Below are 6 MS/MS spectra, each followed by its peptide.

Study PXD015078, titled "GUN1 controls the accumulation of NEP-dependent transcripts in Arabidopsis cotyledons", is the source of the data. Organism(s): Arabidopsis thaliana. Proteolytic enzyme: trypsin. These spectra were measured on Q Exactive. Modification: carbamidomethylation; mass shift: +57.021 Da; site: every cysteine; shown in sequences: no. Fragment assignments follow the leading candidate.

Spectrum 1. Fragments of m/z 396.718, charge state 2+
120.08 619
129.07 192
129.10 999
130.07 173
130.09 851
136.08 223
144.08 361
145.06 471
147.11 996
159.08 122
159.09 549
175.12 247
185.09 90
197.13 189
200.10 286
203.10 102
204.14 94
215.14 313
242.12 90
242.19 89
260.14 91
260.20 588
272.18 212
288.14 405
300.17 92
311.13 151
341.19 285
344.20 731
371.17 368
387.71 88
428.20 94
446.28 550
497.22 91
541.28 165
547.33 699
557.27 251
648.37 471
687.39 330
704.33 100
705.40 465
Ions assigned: 147.11 y1, 260.20 y2, 446.28 y3, 547.33 y4, 648.37 y5, 705.40 y6, 145.06 b2, 129.10 y1-H2O, 130.09 y1-NH3, 242.19 y2-H2O, 687.39 y6-H2O, 344.20 y6-H2O^2, 387.71 precursor-H2O^2, 159.08 internal-GT, 185.09 internal-TT-H2O, 203.10 internal-TT, 260.14 internal-TW-CO, 272.18 internal-WL-CO, 288.14 internal-TW, 300.17 internal-WL, 159.09 imm W
Best match: SGTTWLK (almost certain)

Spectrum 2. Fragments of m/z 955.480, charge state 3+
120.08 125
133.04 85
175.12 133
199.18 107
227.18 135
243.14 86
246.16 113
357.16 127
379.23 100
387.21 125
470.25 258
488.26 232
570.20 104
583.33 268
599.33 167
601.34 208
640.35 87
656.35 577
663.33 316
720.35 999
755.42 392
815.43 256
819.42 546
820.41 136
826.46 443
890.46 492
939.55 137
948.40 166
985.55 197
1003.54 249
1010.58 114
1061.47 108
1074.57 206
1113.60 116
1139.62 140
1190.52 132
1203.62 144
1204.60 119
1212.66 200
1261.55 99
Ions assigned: 175.12 y1, 246.16 y2, 663.33 y6, 720.35 y7, 819.42 y8, 890.46 y9, 1003.54 y10, 1074.57 y11, 1203.62 y12, 227.18 b2, 387.21 b3, 488.26 b4, 601.34 b5, 755.42 b7, 826.46 b8, 599.33 y6-CH4SO, 656.35 y7-CH4SO, 939.55 y10-CH4SO, 1010.58 y11-CH4SO, 1139.62 y12-CH4SO, 470.25 b4-H2O, 583.33 b5-H2O, 640.35 b6-H2O, 199.18 a2, 243.14 internal-LE, 120.08 imm F, 133.04 imm C(cam)
Best match: LICTIGPATCGFEQLEALAVGGM(ox)NVAR (almost certain)

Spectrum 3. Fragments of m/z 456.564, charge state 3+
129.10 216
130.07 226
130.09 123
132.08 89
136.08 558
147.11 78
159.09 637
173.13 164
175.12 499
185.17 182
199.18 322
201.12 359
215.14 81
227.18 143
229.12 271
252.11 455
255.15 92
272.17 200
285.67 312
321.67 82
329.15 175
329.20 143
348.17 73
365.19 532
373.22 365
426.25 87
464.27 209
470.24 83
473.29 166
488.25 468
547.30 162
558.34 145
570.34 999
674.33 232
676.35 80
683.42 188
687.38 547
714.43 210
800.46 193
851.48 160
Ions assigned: 175.12 y1, 272.17 y2, 373.22 y3, 488.25 y4, 674.33 y5, 252.11 b2, 365.19 b3, 464.27 b4, 255.15 y2-NH3, 470.24 y4-H2O, 329.15 y5-NH3^2, 348.17 b3-NH3, 547.30 b5-H2O, 676.35 b6-H2O, 173.13 internal-VT-CO, 201.12 internal-VT, 159.09 imm W
Best match: NHIVTEWDTPR (almost certain)

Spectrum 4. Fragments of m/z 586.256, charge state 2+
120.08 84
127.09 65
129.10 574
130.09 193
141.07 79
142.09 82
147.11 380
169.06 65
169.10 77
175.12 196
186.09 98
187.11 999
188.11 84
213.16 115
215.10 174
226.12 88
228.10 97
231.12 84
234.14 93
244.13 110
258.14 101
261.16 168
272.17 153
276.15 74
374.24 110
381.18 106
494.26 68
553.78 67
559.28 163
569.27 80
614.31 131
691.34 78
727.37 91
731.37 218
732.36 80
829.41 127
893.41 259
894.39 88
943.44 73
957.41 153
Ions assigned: 147.11 y1, 234.14 y2, 381.18 y3, 494.26 y4, 957.41 y8, 215.10 b2, 129.10 y1-H2O, 130.09 y1-NH3, 893.41 y8-CH4SO, 187.11 a2, 188.11 a2+i
Best match: DVSDNM(ox)IM(ox)SK (almost certain)

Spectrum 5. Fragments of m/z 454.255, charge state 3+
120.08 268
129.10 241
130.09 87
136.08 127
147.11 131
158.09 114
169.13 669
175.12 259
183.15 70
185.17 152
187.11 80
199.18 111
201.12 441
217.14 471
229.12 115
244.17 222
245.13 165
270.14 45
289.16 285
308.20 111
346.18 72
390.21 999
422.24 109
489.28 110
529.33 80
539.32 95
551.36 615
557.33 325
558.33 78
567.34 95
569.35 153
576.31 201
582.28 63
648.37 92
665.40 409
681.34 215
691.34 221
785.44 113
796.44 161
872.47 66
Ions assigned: 175.12 y1, 289.16 y3, 390.21 y4, 489.28 y5, 576.31 y6, 691.34 y7, 557.33 b5, 785.44 b7, 872.47 b8, 158.09 y1-NH3, 539.32 b5-H2O, 529.33 a5
Best match: KIESVIDSVTGGR (almost certain)

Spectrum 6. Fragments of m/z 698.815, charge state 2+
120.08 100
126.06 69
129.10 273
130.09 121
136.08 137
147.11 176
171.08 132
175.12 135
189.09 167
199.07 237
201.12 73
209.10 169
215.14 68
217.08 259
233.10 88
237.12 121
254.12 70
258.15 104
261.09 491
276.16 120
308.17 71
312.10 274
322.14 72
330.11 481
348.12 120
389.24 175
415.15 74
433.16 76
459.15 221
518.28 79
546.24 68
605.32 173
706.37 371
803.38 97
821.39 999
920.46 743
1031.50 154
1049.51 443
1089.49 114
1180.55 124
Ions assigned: 147.11 y1, 276.16 y2, 389.24 y3, 518.28 y4, 605.32 y5, 706.37 y6, 821.39 y7, 920.46 y8, 1049.51 y9, 1180.55 y10, 217.08 b2, 348.12 b3, 129.10 y1-H2O, 130.09 y1-NH3, 258.15 y2-H2O, 803.38 y7-H2O, 1031.50 y9-H2O, 199.07 b2-H2O, 330.11 b3-H2O, 459.15 b4-H2O, 189.09 a2, 233.10 internal-ME-CO, 261.09 internal-ME, 433.16 internal-DTSE
Best match: ESMEVDTSELEK (almost certain)